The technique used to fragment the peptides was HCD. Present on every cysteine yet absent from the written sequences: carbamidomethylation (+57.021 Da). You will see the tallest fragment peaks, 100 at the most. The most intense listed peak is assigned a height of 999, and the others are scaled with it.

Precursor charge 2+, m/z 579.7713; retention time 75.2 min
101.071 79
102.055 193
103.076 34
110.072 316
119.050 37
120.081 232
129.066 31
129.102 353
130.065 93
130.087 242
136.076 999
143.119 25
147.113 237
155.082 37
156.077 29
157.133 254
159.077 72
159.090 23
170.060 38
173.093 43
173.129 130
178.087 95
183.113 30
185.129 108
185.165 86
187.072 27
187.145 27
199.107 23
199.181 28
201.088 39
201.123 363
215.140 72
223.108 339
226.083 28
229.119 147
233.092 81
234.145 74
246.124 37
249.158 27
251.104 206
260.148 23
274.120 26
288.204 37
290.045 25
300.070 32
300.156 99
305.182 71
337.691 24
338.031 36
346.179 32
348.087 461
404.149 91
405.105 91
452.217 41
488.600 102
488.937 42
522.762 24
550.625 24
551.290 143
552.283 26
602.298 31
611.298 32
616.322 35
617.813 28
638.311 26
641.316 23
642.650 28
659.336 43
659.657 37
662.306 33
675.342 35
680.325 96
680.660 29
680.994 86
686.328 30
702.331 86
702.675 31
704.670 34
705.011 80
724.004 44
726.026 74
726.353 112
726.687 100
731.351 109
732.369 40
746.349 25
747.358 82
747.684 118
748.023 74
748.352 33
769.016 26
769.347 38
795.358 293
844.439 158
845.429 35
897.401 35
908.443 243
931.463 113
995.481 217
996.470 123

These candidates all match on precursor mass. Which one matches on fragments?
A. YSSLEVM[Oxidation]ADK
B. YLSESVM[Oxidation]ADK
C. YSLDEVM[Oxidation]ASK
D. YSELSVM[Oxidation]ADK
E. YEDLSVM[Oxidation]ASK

Option C, YSLDEVM[Oxidation]ASK.

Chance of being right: 99%
Fragment assignments: y(1) = 147.113; y(2) = 234.145; y(3) = 305.182; y(4) = 452.217; y(5) = 551.290; y(6) = 680.325; y(7) = 795.358; y(8) = 908.443; y(9) = 995.481; b(2) = 251.104; y(1)-H2O = 129.102; y(1)-NH3 = 130.087; y(8)-CH4SO = 844.439; b(2)-H2O = 233.092; b(3)-H2O = 346.179; a(2) = 223.108; E immonium = 102.055; Y immonium = 136.076